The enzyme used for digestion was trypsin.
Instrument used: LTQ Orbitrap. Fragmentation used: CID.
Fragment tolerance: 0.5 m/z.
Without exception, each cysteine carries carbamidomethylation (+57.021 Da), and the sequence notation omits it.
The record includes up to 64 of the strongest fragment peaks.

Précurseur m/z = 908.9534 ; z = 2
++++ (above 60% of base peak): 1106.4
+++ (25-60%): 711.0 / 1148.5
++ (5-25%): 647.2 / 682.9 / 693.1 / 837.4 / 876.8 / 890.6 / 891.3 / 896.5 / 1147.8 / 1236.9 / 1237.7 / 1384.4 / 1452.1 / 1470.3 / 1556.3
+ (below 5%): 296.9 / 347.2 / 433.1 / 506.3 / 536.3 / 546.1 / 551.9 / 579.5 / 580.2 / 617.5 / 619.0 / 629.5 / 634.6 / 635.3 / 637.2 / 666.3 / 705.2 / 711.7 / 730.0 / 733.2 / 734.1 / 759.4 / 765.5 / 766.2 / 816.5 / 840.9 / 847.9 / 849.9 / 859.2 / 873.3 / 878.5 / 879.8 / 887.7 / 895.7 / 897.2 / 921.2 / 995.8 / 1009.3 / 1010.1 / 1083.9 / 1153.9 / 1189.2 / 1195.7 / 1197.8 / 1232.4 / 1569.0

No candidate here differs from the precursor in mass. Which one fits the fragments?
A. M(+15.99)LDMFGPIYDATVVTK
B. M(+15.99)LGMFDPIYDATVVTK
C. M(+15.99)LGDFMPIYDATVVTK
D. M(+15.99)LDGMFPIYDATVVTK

Pick C, M(+15.99)LGDFMPIYDATVVTK. Matched b and y ion counts: 9 for A, 9 for B, 15 for C and 12 for D.

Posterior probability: 0.99
Identified fragments:
347.2: y3
733.2: y7
1009.3: y9
1106.4: y10
1237.7: y11
619.0: y11++
1384.4: y12
1556.3: y14
433.1: b4
580.2: b5
711.0: b6
921.2: b8
1470.3: b13
693.1: b6-H2O
551.9: a5
734.1: y7 iso1